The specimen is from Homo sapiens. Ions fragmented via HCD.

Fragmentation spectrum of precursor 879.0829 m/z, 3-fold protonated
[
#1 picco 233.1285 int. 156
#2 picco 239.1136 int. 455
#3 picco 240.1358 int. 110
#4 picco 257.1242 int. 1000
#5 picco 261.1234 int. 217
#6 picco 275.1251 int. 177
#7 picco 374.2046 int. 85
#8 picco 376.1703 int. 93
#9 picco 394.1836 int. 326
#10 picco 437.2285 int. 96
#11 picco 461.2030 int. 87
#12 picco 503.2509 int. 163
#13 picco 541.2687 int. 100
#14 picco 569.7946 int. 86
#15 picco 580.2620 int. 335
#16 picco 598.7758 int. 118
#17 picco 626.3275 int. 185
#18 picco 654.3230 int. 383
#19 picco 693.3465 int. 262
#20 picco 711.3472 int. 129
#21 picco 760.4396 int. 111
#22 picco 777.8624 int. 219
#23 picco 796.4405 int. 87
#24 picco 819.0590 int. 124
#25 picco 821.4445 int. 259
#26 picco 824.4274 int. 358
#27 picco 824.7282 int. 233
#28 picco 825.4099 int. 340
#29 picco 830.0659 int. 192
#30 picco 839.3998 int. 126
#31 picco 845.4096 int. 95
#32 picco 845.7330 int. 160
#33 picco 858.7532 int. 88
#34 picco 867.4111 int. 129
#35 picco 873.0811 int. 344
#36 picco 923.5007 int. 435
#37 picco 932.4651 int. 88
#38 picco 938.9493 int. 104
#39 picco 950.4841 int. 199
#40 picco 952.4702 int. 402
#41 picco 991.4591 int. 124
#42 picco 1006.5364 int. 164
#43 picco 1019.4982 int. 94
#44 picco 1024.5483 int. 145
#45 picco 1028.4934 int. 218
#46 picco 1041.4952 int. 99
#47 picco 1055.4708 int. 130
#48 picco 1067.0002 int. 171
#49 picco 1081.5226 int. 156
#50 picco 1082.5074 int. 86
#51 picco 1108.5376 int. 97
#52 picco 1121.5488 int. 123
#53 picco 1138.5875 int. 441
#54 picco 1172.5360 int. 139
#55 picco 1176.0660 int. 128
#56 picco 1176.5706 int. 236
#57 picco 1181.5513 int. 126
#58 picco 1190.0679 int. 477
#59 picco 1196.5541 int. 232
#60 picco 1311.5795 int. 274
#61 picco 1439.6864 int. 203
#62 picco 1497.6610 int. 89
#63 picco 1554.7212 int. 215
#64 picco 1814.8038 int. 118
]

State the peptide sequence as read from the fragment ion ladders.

In neutral form, the 3+ precursor at m/z 879.0829 has a mass of 2634.227 Da.

y series, reading in from the C-terminus, initial value water plus a proton (19.018):
y2 257.1242: +238.1064 = a gap consistent with H + T
y3 394.1836: +137.0594 = H
y4 580.2620: +186.0784 = W
y5 693.3465: +113.0845 = L/I
y6 821.4445: +128.0980 = K
y7 950.4841: +129.0396 = E
y8 1081.5226: +131.0385 = M
y9 1196.5541: +115.0315 = D
y10 1311.5795: +115.0254 = D
y11 1497.6610: +186.0815 = W
Step from the last y ion to MH+: 1137.57 = a gap of unknown composition

b-ion series, N-terminus onward, starting at 1.007 (a proton):
b2 261.1234: +260.1161 = a gap consistent with L/I + M(+15.99), or P + Y
b3 374.2046: +113.0812 = L/I
b4 503.2509: +129.0463 = E
b ion 923.5007: +420.2498 = a gap of unknown composition
b ion 1024.5483: +101.0476 = T
b ion 1138.5875: +114.0392 = N
b ion 1439.6864: +301.0989 = a gap consistent with D + W
b ion 1554.7212: +115.0348 = D
b ion 1814.8038: +260.0826 = a gap consistent with E + M

These singly charged ions give only part of the sequence: {260.1161}LE{420.2498}TNWDDMEKLWH{238.1064}. Mass does not tell L from I, so L stands for either.

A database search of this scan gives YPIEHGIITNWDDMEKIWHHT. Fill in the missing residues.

Gap 260.1161 -> YP (260.116)
Gap 420.2498 -> HGII (420.249)
Gap 238.1064 -> HT (238.107)
Total: 2634.233 Da calculated, 2634.227 Da from the precursor.

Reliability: 95%
Fragment ions: 257.1242 [y(2)], 1190.0679 [b(19)^2], 239.1136 [y(2)-H2O], 1138.5875 [b(10)], 923.5007 [b(8)], 654.3230 [b(11)-NH3^2], 873.0811 [precursor-H2O^3], 580.2620 [y(4)], 394.1836 [y(3)], 1311.5795 [y(10)], 693.3465 [y(5)], 821.4445 [y(6)], 824.7282 [y(20)^3], 1196.5541 [y(9)], 777.8624 [b(13)^2], 1028.4934 [b(17)^2], 261.1234 [b(2)], 1554.7212 [b(13)], 1439.6864 [b(12)], 950.4841 [y(7)], 275.1251 [internal-HH], 1067.0002 [y(17)^2], 1006.5364 [b(9)-H2O], 503.2509 [b(4)], 1081.5226 [y(8)], 233.1285 [a(2)], 1024.5483 [b(9)], 711.3472 [b(12)-H2O^2], 1181.5513 [b(19)-NH3^2], 1121.5488 [b(18)^2], 598.7758 [y(9)^2], 1814.8038 [b(15)], 541.2687 [y(8)^2], 437.2285 [internal-IWH], 1019.4982 [b(17)-H2O^2], 376.1703 [y(3)-H2O], 1497.6610 [y(11)], 932.4651 [y(7)-H2O], 461.2030 [internal-WHH], 569.7946 [b(10)^2], 374.2046 [b(3)]